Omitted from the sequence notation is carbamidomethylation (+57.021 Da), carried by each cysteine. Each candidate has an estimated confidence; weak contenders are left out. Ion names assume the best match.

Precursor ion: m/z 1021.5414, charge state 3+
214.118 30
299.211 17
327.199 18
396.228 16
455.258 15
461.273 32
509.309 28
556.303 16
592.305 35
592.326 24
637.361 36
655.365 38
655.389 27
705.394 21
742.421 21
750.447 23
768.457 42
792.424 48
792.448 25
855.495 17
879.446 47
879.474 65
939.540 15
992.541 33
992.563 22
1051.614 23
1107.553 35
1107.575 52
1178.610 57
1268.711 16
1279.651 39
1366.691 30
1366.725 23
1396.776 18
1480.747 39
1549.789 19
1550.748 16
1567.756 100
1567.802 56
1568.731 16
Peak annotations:
461.27 → y4
1366.69 → y13
1480.75 → y14 +N
1567.76 → y15 +S
214.12 → b3 +AAA
327.20 → b4 +L
455.26 → b5 +Q
556.30 → b6 +T
655.39 → b7 +V
768.46 → b8 +L
855.50 → b9 +S
1268.71 → b13
1396.78 → b14 +Q
1550.75 → y15-NH3
637.36 → b7-H2O
750.45 → b8-H2O
1051.61 → b11-H2O
Hits:
1. AAALQTVLSTLQAQVSNATADLSSLM(ox)NSLK	high
Modified residues: oxidation on M26 | Mass error: +1.9 ppm | Matched intensity: 40% | Bonds covered: 13 of 29 | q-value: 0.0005 | Neutral mass: 3061.602 Da | Stretches of unproven order: T10-A13, A18-M26, N27-K30

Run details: This one is from Pseudomonas syringae. Experimental condition: material: culture supernatant (secretome); medium: hrp-inducing minimal medium (HIM). Proteins were digested with trypsin. Spectra from TripleTOF 5600.